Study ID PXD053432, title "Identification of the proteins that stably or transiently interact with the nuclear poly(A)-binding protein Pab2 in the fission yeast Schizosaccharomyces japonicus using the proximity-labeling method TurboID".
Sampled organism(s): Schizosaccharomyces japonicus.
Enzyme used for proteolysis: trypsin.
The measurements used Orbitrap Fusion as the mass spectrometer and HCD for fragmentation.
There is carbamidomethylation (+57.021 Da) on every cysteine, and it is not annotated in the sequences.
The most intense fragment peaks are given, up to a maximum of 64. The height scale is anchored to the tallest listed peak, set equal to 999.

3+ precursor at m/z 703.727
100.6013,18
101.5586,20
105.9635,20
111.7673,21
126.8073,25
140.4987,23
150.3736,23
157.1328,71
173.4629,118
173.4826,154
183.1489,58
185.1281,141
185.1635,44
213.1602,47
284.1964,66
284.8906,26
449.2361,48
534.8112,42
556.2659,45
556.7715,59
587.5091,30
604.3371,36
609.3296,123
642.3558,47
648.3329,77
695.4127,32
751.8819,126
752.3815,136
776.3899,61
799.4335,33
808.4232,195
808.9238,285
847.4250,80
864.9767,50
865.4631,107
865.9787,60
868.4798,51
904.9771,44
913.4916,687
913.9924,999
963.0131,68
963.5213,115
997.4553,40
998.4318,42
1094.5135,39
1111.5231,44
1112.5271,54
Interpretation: AIVPILGDRDVLAQAQSGTGK
Confidence in the match: 90%
PTMs: none; Calculated monoisotopic mass: 2108.1590 Da; Share of listed intensity explained: 69%; Organism: Schizosaccharomyces japonicus
Labelled peaks:
* 449.2361 = y5
* 648.3329 = y7
* 776.3899 = y8
* 847.4250 = y9
* 751.8819 = y15^2
* 808.4232 = y16^2
* 913.4916 = y18^2
* 609.3296 = y18^3
* 642.3558 = y19^3
* 185.1281 = b2
* 284.1964 = b3
* 904.9771 = y18-17^2
* 865.9787 = b17-17^2
* 157.1328 = a2
* 752.3815 = y15^2 13C
* 808.9238 = y16^2 13C
* 913.9924 = y18^2 13C